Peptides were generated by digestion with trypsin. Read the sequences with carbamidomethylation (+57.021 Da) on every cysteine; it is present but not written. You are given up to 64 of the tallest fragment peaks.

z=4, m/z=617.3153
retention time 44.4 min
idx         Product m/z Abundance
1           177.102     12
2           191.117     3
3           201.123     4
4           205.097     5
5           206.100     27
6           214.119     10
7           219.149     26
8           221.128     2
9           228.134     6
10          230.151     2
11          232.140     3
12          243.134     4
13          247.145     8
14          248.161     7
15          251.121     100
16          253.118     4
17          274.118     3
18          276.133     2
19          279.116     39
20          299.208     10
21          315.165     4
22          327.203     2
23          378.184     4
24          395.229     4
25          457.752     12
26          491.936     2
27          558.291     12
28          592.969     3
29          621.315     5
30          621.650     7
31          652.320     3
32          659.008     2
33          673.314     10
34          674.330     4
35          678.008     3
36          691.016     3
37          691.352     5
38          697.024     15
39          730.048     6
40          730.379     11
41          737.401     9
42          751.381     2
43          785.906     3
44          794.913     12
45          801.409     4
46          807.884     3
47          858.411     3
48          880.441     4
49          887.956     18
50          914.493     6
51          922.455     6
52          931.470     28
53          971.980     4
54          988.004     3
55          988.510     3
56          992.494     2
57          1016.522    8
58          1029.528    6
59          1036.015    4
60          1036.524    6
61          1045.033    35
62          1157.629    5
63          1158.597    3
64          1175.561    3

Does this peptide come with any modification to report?
None.

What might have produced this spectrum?
  MFVGGLSWDTSKKDLKDYFTK (prob. 0.99)

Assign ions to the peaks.
int(LS) 201.123, int(VGG) 214.119, int(FV-CO) 219.149, int(GGL) 228.134, y2-H2O 230.151, int(FV) 247.145, y2 248.161, a2 251.121, int(SW) 274.118, b2 279.116, int(GGLS) 315.165, int(VGGL) 327.203, b3 378.184, y3 395.229, y7 2+ 457.752, y12 3+ 491.936, y4 558.291, y15 3+ 621.315, y15 3+ isotope 621.650, y16 3+ 659.008, y5 673.314, b7-H2O 674.330, y17 3+ 678.008, b18 3+ 691.352, y18 3+ 697.024, y19 3+ 730.048, y19 3+ isotope 730.379, y12 2+ 737.401, y13-H2O 2+ 785.906, y13 2+ 794.913, y6 801.409, y14 2+ 887.956, y7 914.493, y15-H2O 2+ 922.455, y15 2+ 931.470, y16 2+ 988.004, y16 2+ isotope 988.510, y17 2+ 1016.522, y8 1029.528, y18-H2O 2+ 1036.015, b18 2+ 1036.524, y18 2+ 1045.033, y9 1157.629